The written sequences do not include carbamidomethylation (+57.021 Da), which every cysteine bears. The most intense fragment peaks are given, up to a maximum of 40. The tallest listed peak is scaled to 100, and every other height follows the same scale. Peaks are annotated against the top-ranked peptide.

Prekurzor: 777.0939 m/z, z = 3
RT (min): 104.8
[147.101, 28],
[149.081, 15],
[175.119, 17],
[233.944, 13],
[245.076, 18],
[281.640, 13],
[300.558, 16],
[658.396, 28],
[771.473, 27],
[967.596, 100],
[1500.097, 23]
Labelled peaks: 175.12 y1; 245.08 b2; 658.40 y5; 771.47 y6; 967.60 y8
Likeliest peptide: DEADKLLSIEFTPVIEQLLR - 90%
Mods: none
Molecular formula: C105H173N25O34
Explained intensity: 64%
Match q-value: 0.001
From protein: ATP-dependent RNA helicase DHH1 (MMYC01_202787, A0A175WBI9)
Protein's organism: Madurella mycetomatis
Termini: one end was not made by the enzyme
Residues whose order the peaks leave open: D1-E2, A3-T12, P13-V14, E16-L19

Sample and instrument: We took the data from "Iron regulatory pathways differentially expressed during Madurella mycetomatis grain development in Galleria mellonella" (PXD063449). Organism: Madurella mycetomatis. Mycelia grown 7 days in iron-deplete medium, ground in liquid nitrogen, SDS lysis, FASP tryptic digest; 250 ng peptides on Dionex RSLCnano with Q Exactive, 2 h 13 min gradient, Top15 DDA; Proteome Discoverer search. Recorded for this sample: strain: MM55; material: mycelia; treatment: iron limitation; time: 7 days; medium: iron-deplete yeast nitrogen base with glucose and glutamine, pH 6.5; extract: SDS lysate, FASP tryptic digest. Proteins were proteolysed with trypsin. Fragment spectra were generated by HCD and measured on Q Exactive.